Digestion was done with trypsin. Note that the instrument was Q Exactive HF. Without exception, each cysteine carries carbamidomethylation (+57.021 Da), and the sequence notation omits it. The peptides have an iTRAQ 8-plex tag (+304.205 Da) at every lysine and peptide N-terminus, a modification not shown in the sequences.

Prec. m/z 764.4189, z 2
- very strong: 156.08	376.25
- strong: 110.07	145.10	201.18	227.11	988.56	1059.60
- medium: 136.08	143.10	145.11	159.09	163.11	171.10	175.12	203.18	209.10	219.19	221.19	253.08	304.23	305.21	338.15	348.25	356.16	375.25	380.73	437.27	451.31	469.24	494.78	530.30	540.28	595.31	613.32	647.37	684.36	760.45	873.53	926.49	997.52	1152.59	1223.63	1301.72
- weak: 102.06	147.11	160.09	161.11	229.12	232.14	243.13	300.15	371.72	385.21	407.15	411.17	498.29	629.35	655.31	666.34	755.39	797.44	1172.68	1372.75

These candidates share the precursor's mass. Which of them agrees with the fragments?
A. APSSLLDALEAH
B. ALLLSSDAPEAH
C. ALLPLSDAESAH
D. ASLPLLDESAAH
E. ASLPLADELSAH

Option A, APSSLLDALEAH.

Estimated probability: 0.99
Peak labels: 156.08 y1+; 227.11 y2+; 356.16 y3+; 469.24 y4+; 540.28 y5+; 655.31 y6+; 1152.59 y11+; 376.25 b1+; 647.37 b4+; 760.45 b5+; 873.53 b6+; 988.56 b7+; 1059.60 b8+; 1172.68 b9+; 1301.72 b10+; 1372.75 b11+; 209.10 y2-H2O+; 338.15 y3-H2O+; 629.35 b4-H2O+; 348.25 a1+; 229.12 internal-LD; 243.13 internal-LE; 300.15 internal-LDA; 385.21 internal-PSSL; 498.29 internal-PSSLL; 613.32 internal-PSSLLD; 102.06 immonium E; 110.07 immonium H